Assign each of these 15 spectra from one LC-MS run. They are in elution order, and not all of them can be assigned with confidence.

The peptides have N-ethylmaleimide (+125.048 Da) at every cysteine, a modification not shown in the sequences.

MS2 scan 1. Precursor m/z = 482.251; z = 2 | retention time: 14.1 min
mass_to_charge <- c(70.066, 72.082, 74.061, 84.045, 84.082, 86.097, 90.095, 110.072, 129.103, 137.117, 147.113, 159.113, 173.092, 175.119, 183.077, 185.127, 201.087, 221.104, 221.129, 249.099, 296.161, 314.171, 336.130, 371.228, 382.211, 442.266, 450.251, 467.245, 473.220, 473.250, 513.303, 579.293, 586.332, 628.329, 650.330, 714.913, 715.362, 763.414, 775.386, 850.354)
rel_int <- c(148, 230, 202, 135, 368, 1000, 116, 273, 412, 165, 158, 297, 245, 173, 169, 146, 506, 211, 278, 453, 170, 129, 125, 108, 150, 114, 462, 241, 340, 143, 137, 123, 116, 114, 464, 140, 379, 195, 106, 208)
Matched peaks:
ion	m/z
Imm-E-H2O	84.045
Imm-K-NH3	84.082
Imm-L/I	86.097
a2	173.092
y1	175.119
b2-H2O	183.077
int(IA)	185.127
b2	201.087
b3-H2O	296.161
b3	314.171
y6(2+)	382.211
y3	450.251
parent-H2O(2+)	473.250
y4	579.293
y5-CH4SO	586.332
y5	650.330
y6	763.414
Assignment: [Delta:H(2)C(2)]-SSIAEM[Oxidation]KR
How sure: good, 85%
Other contenders: none of these - speculative, 15%

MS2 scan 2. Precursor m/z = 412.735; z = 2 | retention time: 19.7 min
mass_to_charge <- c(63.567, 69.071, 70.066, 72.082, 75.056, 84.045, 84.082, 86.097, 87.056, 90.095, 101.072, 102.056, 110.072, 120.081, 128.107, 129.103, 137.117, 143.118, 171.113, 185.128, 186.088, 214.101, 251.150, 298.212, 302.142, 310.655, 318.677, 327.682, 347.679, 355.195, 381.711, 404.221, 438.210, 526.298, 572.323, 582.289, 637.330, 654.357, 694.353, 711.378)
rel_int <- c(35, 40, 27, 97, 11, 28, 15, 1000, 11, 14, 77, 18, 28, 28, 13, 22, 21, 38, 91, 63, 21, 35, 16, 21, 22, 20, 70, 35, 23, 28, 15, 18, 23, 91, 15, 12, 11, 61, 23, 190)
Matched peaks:
ion	m/z
Imm-Q-NH3	84.045
Imm-L/I	86.097
Imm-N	87.056
Imm-Q	101.072
a2	143.118
b2	171.113
y1	185.128
int(GQ)	186.088
y2	298.212
y5(2+)	327.682
y6-NH3(2+)	347.679
parent-NH3(2+)	404.221
y4	526.298
y5-NH3	637.330
y5	654.357
y6-NH3	694.353
y6	711.378
Assignment: IGQNNLR[Label:13C(6)15N(4)]
How sure: firm, 99%

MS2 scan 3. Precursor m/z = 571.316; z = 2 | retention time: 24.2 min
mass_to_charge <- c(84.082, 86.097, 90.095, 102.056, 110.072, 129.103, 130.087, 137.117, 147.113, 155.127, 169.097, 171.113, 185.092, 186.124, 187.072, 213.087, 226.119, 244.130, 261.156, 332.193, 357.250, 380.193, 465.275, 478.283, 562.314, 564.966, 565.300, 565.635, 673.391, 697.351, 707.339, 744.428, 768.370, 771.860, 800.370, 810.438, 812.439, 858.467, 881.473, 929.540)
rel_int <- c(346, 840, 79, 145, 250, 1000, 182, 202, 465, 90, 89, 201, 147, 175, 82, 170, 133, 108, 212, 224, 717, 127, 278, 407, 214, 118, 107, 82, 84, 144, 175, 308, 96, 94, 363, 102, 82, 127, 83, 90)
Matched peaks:
ion	m/z
Imm-K-NH3	84.082
Imm-L/I	86.097
Imm-E	102.056
y1-H2O	129.103
y1-NH3	130.087
y1	147.113
a2	185.092
int(GK)	186.124
b2	213.087
b5-H2O(2+)	226.119
y2-NH3	244.130
y2	261.156
y3	332.193
b4-H2O	380.193
y9(2+)	465.275
parent-H2O(2+)	562.314
y6	673.391
b7	697.351
y7	744.428
b8	810.438
b9	881.473
y9	929.540
Assignment: [Delta:H(2)C(2)]-ADGKAEVIANK
How sure: fair, 80%
Other contenders: none of these - speculative, 20%

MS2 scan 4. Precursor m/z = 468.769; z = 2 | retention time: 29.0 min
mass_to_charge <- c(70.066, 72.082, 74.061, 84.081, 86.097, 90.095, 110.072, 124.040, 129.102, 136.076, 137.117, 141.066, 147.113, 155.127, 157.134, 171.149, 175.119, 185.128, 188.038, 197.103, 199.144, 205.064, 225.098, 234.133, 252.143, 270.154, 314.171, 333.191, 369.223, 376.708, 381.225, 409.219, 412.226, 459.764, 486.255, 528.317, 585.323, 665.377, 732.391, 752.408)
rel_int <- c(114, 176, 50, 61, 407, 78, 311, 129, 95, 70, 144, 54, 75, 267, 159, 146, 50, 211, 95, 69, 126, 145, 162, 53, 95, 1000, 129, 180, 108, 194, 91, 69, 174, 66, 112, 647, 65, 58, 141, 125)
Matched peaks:
ion	m/z
Imm-P	70.066
Imm-V	72.082
Imm-L/I	86.097
Imm-H	110.072
a2	157.134
b2	185.128
int(SH-CO)	197.103
int(SH)	225.098
y5(2+)	333.191
b7(2+)	376.708
a4	381.225
b4	409.219
y7(2+)	412.226
parent-H2O(2+)	459.764
y4	528.317
y5	665.377
b7	752.408
Assignment: LASHPVFR[Label:13C(6)15N(4)]
How sure: firm, 99%

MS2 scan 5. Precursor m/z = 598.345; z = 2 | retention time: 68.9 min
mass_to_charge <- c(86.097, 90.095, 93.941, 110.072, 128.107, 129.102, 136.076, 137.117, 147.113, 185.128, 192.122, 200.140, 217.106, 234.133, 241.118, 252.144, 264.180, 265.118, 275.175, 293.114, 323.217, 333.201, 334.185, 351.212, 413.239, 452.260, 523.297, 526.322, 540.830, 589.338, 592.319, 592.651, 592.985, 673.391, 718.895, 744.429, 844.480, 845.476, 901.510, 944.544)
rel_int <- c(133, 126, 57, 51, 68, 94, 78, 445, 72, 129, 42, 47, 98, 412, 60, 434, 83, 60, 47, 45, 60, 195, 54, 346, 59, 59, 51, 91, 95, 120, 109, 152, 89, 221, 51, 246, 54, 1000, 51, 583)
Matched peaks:
ion	m/z
Imm-L/I	86.097
y1	185.128
b2-H2O	234.133
b2	252.144
a3	323.217
b3-H2O	333.201
b3-NH3	334.185
b3	351.212
y3	413.239
b4	452.260
b5	523.297
y4	526.322
y9(2+)	540.830
parent-H2O(2+)	589.338
y5	673.391
y6	744.429
y7	845.476
y8	944.544
Assignment: DK[Label:13C(6)15N(2)]VTAFIVER[Label:13C(6)15N(4)]
How sure: firm, 99%

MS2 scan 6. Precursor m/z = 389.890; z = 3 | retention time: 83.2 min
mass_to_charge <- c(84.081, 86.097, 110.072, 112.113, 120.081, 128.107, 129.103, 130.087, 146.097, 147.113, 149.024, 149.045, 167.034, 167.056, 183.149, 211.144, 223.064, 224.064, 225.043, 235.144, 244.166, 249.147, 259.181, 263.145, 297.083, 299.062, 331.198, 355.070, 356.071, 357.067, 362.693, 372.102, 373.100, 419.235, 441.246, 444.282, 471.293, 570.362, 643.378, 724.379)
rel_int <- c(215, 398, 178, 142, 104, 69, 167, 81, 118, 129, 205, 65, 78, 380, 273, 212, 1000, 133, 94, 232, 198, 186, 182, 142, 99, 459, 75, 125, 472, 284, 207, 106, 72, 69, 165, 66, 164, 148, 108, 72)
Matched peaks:
ion	m/z
Imm-K-NH3	84.081
Imm-L/I	86.097
Imm-H	110.072
a1	112.113
Imm-F	120.081
y1-H2O	129.103
y1-NH3	130.087
y1	147.113
y2	244.166
a2	259.181
b4(2+)	263.145
y3	331.198
b6(2+)	362.693
b7(2+)	419.235
y8(2+)	441.246
y4	444.282
y6	643.378
b6	724.379
Assignment: [Delta:H(2)C(2)]-LFTHAQLSPK
How sure: fair, 75%
Other contenders: none of these - speculative, 25%

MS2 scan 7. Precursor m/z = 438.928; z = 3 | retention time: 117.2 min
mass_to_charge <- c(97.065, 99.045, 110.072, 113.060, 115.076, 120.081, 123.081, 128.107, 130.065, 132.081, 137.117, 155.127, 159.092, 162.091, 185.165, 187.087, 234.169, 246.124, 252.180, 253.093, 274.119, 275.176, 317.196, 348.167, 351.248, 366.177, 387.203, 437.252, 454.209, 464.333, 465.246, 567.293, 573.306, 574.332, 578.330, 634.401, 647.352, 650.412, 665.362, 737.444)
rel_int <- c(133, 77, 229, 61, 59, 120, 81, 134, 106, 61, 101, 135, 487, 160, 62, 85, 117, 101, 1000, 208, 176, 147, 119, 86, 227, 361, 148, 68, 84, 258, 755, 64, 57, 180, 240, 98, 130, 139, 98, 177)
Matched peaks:
ion	m/z
Imm-H	110.072
y1-H2O	137.117
y1	155.127
Imm-W	159.092
y2-H2O	234.169
int(SW-CO)	246.124
y2	252.180
b2	253.093
int(SW)	274.119
y5-NH3(2+)	317.196
b3-H2O	348.167
y3	351.248
b3	366.177
int(LSW)	387.203
a4	437.252
y4	464.333
b4	465.246
b5	578.330
b6-H2O	647.352
y5	650.412
b6	665.362
y6	737.444
Assignment: HDIVLSWIVPK[Label:13C(6)15N(2)]
How sure: firm, 99%

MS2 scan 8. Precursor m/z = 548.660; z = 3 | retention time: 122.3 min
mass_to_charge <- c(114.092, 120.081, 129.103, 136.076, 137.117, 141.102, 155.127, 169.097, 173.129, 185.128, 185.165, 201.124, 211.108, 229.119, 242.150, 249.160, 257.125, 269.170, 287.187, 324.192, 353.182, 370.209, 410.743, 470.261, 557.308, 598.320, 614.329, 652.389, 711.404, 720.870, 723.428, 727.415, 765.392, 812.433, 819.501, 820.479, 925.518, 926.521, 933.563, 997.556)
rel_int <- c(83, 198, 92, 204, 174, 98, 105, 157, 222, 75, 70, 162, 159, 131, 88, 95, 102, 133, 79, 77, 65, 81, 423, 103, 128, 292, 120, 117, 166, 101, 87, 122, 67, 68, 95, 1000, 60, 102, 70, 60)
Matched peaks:
ion	m/z
a1	114.092
int(PA-CO)	141.102
int(PA)	169.097
a2	201.124
b2-H2O	211.108
b2	229.119
int(IQ)	242.150
int(QQ)	257.125
b3-H2O	324.192
int(IQQ)	370.209
y8(2+)	410.743
b4	470.261
b5	598.320
y6	652.389
b6	711.404
y7	723.428
y8	820.479
y9	933.563
Assignment: [Acetyl]-VSIQQIIPAGGLHIR
How sure: good, 90%

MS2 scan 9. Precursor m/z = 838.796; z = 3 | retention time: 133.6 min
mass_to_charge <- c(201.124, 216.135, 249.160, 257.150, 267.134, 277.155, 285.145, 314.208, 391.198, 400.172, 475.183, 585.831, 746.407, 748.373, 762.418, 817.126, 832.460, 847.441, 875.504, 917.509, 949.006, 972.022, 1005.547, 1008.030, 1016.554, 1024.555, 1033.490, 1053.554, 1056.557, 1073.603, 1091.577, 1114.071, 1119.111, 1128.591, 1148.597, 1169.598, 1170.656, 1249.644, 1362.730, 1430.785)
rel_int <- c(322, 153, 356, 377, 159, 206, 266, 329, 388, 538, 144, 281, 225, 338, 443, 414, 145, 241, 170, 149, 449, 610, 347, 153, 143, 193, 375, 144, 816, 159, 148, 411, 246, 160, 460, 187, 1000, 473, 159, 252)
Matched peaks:
ion	m/z
a2	249.160
b2	277.155
b3	391.198
y10(2+)	585.831
y19(3+)	746.407
parent-CH4SO(3+)	817.126
parent-H2O(3+)	832.460
y16(2+)	949.006
y17(2+)	1005.547
y9	1073.603
y19(2+)	1119.111
b9	1128.591
y10	1170.656
Assignment: LYNLLHM[Oxidation]LNSKPDSLFHTLLK isolated at M+1
How sure: good, 90%

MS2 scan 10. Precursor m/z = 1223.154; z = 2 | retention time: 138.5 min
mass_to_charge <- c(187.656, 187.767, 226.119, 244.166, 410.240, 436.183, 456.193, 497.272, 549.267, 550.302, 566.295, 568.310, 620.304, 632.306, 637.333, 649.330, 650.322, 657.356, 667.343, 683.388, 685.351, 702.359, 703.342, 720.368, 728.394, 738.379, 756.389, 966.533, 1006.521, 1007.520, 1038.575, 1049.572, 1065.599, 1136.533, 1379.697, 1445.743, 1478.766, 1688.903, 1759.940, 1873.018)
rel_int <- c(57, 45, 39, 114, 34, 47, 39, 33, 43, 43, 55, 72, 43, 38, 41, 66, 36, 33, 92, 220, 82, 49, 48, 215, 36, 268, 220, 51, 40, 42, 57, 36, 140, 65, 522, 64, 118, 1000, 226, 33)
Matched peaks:
ion	m/z
int(PQ)	226.119
y2	244.166
int(PQLA)	410.240
a7	657.356
b7-H2O	667.343
y6	683.388
b7	685.351
a8	728.394
b8-H2O	738.379
b8	756.389
b10	966.533
y9	1038.575
y19(2+)	1049.572
b11	1065.599
y12	1379.697
y13	1478.766
y15	1688.903
y16	1759.940
y17	1873.018
Assignment: TSTGPQLAPIVPEDQNLPGWVPK isolated at M+1
How sure: good, 90%

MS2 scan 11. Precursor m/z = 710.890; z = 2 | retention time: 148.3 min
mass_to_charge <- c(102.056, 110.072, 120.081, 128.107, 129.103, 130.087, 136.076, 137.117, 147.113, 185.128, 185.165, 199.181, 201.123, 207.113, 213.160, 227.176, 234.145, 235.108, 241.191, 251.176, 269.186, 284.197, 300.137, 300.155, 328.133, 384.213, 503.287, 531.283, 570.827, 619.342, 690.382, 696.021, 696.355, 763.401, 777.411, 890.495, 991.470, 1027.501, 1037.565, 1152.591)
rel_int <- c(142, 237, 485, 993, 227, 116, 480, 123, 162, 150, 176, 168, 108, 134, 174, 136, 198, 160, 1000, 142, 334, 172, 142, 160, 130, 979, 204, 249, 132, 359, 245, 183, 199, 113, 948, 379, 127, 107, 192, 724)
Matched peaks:
ion	m/z
Imm-F	120.081
a1	128.107
y1-H2O	129.103
y1-NH3	130.087
y1	147.113
int(LS)	201.123
a2	241.191
b2-H2O	251.176
b2	269.186
b3	384.213
a4	503.287
b4	531.283
y6	619.342
y7	690.382
y8	777.411
y9	890.495
y10	1037.565
y11	1152.591
Assignment: [Acetyl]-LIDFLSAGSTNLK
How sure: fair, 80%
Other contenders: none of these - speculative, 20%

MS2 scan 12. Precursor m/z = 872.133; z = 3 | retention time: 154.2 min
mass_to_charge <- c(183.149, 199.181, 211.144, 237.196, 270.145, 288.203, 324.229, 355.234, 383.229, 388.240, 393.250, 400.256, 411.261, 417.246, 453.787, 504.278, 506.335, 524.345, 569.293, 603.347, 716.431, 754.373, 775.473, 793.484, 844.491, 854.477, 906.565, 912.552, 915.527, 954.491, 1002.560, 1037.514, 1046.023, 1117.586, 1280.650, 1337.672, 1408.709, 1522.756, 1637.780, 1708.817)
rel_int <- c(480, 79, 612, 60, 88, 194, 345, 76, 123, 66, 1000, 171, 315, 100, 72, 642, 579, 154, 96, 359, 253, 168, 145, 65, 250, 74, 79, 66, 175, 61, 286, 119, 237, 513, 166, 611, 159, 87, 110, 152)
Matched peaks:
ion	m/z
a2	183.149
b2	211.144
int(PTA)	270.145
y2	288.203
b3	324.229
int(LPTA)	383.229
b4-H2O	393.250
b4	411.261
y3	417.246
y4	504.278
b5-H2O	506.335
b5	524.345
int(PTAIAD)	569.293
y5	603.347
y6	716.431
b8-H2O	775.473
b8	793.484
y7	844.491
b9	906.565
y8	915.527
y9	1002.560
y20-NH3(2+)	1037.514
y20(2+)	1046.023
y10	1117.586
y11	1280.650
y12	1337.672
y13	1408.709
y14	1522.756
y15	1637.780
y16	1708.817
Assignment: [Delta:H(2)C(2)]-ALLSLPTAIADNAGYDSAQLVSELR
How sure: good, 85%
Other contenders: none of these - speculative, 15%

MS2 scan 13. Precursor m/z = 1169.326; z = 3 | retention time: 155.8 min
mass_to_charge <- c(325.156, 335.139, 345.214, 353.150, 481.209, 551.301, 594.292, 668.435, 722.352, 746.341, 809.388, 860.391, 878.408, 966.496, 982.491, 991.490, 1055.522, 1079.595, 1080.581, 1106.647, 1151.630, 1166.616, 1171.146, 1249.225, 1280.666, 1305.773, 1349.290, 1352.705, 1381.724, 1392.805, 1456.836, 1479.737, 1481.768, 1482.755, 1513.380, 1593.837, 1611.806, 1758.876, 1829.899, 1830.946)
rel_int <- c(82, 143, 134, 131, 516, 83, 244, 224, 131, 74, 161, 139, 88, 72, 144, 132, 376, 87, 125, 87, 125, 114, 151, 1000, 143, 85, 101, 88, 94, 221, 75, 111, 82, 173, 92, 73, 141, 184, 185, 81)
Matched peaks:
ion	m/z
a2	325.156
b2-H2O	335.139
y3	345.214
b2	353.150
b3	481.209
b4	594.292
y6	668.435
b5	722.352
b6	809.388
b7-H2O	878.408
b8-H2O	991.490
y23(2+)	1249.225
y24(2+)	1305.773
y25(2+)	1349.290
y26(2+)	1392.805
y27(2+)	1456.836
y28(2+)	1513.380
Assignment: [Acetyl]-YFQLQSSIPELQASQLSVLLLNSHVPLITPK
How sure: tentative, 40%
Other contenders: none of these - tentative, 60%

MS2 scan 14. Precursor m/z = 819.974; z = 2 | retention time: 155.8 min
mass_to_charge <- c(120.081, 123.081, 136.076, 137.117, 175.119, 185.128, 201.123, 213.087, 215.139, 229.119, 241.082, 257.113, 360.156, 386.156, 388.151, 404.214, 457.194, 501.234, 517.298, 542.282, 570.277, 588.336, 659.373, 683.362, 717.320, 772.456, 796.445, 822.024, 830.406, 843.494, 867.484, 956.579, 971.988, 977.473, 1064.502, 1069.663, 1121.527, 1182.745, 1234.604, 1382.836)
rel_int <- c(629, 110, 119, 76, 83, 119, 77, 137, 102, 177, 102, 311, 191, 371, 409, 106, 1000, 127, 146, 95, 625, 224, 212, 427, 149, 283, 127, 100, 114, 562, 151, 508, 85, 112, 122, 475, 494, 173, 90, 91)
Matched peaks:
ion	m/z
int(AL)	185.128
a2	229.119
b2	257.113
b3	386.156
y3	404.214
b4	457.194
y4	517.298
a5	542.282
b5	570.277
y5	588.336
y6	659.373
b6	683.362
y7	772.456
b7	796.445
y8	843.494
b8	867.484
y9	956.579
y10	1069.663
y11	1182.745
y13	1382.836
Assignment: [Delta:H(2)C(2)]-TEEALLIALAALQEK
How sure: good, 90%

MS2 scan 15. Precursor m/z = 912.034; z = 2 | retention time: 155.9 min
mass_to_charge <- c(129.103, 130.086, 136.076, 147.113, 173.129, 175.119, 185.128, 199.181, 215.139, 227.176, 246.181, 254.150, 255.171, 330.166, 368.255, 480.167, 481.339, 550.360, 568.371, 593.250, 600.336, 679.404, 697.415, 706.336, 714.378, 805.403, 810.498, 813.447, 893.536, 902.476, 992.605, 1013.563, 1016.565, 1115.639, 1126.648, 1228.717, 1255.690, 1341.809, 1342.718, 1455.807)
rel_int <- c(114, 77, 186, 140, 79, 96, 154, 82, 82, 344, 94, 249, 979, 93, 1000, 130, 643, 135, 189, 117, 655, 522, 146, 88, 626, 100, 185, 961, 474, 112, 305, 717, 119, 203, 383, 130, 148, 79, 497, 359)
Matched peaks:
ion	m/z
y1-H2O	129.103
y1-NH3	130.086
y1	147.113
int(LT)	215.139
a2	227.176
y2	246.181
b2	255.171
int(ISE)	330.166
b3	368.255
b4	481.339
b5-H2O	550.360
b5	568.371
y6	600.336
b6-H2O	679.404
b6	697.415
y7	714.378
b7	810.498
y8	813.447
b8-H2O	893.536
b9-H2O	992.605
y10	1013.563
y11	1126.648
y12	1255.690
y13	1342.718
y14	1455.807
Assignment: [Acetyl]-VLIISELTVVNPGAEVK
How sure: good, 85%
Other contenders: none of these - speculative, 15%

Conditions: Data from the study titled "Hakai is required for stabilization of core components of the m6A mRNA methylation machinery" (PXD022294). The specimen is from Drosophila melanogaster. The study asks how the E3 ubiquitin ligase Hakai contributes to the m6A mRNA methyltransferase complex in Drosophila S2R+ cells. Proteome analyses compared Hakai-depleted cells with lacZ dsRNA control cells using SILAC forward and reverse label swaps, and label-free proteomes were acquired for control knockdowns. Sample conditions: strain: S2R+; material: cells; silac mix: Hakai knockdown (heavy) vs lacZ control knockdown (light), forward. Digestion protease: trypsin. Which instrument and fragmentation? Q Exactive Plus and HCD.